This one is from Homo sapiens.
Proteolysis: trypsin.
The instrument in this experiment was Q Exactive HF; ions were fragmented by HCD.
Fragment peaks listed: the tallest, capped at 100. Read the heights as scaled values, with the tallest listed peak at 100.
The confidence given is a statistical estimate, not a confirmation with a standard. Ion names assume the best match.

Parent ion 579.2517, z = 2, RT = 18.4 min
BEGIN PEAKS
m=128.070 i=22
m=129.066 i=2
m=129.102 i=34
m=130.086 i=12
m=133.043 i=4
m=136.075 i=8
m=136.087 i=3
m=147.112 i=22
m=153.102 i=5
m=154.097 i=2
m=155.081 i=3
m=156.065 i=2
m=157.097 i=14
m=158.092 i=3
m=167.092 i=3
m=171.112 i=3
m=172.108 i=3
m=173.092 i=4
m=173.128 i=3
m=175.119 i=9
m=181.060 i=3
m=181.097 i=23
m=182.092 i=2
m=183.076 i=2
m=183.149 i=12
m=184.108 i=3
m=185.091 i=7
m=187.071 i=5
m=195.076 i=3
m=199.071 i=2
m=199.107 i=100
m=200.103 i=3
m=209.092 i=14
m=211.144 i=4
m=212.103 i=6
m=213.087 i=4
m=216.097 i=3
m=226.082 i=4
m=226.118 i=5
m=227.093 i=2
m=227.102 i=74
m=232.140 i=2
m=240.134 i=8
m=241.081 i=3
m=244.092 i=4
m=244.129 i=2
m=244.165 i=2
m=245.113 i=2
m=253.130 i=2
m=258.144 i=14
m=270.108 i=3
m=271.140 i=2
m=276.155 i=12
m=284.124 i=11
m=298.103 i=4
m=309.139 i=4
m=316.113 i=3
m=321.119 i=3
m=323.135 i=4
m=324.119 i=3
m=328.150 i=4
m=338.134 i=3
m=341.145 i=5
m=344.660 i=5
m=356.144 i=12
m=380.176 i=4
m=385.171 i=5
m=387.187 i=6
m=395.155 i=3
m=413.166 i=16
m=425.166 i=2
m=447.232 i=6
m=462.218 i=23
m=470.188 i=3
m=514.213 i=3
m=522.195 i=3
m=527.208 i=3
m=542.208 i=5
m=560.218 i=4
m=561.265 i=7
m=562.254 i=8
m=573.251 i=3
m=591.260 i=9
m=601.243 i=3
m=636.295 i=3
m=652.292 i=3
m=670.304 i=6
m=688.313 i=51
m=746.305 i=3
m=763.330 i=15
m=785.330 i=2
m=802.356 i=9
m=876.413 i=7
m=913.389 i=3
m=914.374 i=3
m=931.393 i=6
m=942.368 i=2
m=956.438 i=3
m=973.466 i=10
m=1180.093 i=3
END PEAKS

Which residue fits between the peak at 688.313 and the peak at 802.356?
The residue mass of asparagine (N) is 114.043, which matches the gap of 114.043.

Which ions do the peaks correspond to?
  128.070 a1
  129.102 y1-H2O
  130.086 y1-NH3
  147.112 y1
  156.065 b1
  184.108 int(NP-CO)
  187.071 int(EG)
  199.107 a2
  209.092 b2-H2O
  212.103 int(NP)
  216.097 int(EN-CO)
  226.082 int(EN-H2O)
  227.102 b2
  244.092 int(EN)
  258.144 y2-H2O
  276.155 y2
  284.124 int(PEG)
  298.103 int(EGE-H2O)
  316.113 int(EGE)
  323.135 int(ENP-H2O)
  328.150 a3
  338.134 b3-H2O
  341.145 int(ENP)
  344.660 y6++
  356.144 b3
  387.187 y3-H2O
  413.166 int(PEGE)
  462.218 y4
  470.188 b4
  542.208 int(PEGEE)
  573.251 y5-H2O
  591.260 y5
  670.304 y6-H2O
  688.313 y6
  785.330 y7-NH3
  802.356 y7
  913.389 y8-H2O
  914.374 y8-NH3
  931.393 y8

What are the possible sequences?
(+26.02)-EAENPEGEEK [0.90]

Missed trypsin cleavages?
It has none.

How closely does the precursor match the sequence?
The error is +0.4 ppm, given a calculated m/z of 579.2515.